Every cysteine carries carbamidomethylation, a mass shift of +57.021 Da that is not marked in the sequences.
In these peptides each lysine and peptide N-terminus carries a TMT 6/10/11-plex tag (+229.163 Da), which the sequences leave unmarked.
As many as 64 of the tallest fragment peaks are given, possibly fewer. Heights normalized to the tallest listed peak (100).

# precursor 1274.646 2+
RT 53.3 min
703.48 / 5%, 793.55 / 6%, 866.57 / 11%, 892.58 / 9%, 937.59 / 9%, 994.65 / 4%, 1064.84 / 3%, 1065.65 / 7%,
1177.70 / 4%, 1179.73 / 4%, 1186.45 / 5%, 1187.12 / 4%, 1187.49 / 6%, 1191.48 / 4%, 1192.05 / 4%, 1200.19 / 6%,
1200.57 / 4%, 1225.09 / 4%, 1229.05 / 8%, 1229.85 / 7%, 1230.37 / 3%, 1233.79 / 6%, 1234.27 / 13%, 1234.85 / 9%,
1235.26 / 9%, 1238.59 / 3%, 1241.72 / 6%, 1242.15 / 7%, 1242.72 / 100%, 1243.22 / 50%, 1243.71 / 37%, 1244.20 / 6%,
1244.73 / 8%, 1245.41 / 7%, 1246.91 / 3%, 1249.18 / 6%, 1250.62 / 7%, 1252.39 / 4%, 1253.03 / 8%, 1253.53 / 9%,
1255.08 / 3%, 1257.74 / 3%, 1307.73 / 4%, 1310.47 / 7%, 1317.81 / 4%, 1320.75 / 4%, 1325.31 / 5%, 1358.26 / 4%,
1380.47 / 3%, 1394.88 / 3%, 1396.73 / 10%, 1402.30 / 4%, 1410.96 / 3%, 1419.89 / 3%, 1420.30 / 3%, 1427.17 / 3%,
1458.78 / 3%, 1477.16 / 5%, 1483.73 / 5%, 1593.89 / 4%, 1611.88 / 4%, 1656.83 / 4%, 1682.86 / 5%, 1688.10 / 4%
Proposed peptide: VINFYAGANQSM[Oxidation]N[Deamidated]VTCVGK
Conf.: 0.90
Mods: oxidation on M12 and deamidation on N13 | Chemical formula: C105[13C]8H180N26[15N]2O34S2 | Calculated monoisotopic mass: 2547.2867 Da | Bond coverage: 10 of 18 | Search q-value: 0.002 | Order not shown by the fragments: V1-F4, M12-N13, T15-K19
Peak labels:
- 793.55: y5
- 892.58: y6
- 1241.72: y9
- 1483.73: y11
- 1611.88: y13
- 1682.86: y14
- 703.48: b4
- 866.57: b5
- 937.59: b6
- 994.65: b7
- 1065.65: b8
- 1179.73: b9
- 1307.73: b10
- 1394.88: b11
- 1656.83: b13
- 1593.89: y13-H2O

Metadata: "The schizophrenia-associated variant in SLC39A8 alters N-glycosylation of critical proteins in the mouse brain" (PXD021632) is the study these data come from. organism=Mus musculus. Sample conditions: material: cerebral cortex; time: adult; extract: N-glycopeptides (HILIC and multi-lectin enrichment, PNGase F deglycosylated); fraction: 14. Enzymatic digestion was performed using trypsin. Which instrument and fragmentation? Orbitrap Fusion Lumos and CID. Fragment tolerance: 0.5 m/z.